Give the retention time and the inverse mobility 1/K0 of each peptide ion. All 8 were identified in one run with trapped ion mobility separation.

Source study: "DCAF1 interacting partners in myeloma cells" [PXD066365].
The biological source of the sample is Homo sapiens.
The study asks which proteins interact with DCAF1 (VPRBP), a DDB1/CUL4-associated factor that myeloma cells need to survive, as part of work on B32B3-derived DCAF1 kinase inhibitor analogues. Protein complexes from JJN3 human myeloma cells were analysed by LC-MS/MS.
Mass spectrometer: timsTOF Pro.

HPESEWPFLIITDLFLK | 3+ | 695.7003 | 118.8 min | 0.952
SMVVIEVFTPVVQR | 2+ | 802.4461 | 99.4 min | 1.030
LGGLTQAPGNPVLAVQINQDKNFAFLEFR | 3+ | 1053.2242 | 106.7 min | 1.080
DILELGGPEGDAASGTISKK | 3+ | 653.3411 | 73.4 min | 0.886
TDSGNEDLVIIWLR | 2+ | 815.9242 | 105.4 min | 1.012
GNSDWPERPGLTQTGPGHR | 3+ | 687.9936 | 48.4 min | 0.921
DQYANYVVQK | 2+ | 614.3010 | 50.3 min | 0.904
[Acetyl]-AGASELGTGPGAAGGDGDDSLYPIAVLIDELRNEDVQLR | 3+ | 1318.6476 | 118.8 min | 1.201